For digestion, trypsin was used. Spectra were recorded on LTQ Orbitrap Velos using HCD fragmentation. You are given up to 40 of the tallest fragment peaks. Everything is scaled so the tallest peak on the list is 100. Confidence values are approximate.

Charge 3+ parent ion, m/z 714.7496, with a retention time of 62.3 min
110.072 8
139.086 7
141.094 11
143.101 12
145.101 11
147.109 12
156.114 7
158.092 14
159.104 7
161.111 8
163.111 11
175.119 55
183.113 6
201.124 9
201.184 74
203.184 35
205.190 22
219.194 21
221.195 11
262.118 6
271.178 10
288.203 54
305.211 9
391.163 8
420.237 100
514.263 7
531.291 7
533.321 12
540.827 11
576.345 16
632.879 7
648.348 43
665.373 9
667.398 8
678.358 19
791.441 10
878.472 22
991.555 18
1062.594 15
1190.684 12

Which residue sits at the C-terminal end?
Arginine, symbol R.

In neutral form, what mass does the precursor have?
2141.227 Da [(m/z − 1.00728) × 3].

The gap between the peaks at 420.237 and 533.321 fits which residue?
That is a gap of 113.084, so it matches leucine or isoleucine (L/I) (residue mass 113.084).

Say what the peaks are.
175.12	y1
288.20	y2
531.29	y4
678.36	y5
791.44	y6
878.47	y7
991.56	y8
1062.59	y9
420.24	b1
533.32	b2
648.35	b3
540.83	b4^2
576.35	b5^2
632.88	b6^2
158.09	y1-NH3
271.18	y2-NH3
514.26	y4-NH3
667.40	b7-H2O^2
183.11	int(LS-H2O)
201.12	int(LS)
262.12	int(FN)
391.16	int(FNE)
305.21	whole tag

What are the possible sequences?
[iTRAQ8plex]-DIDK[iTRAQ8plex]ALSIFNELR
Confidence: confident
Also possible: none

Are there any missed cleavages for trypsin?
The chain stayed uncut after K4, which makes 1.

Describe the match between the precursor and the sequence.
Compared with the calculated m/z (714.7508), the error amounts to -1.7 ppm.

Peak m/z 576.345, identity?
That's b5^2 at m/z 576.345, in other words the first 5 residues (DIDKA), charge 2+.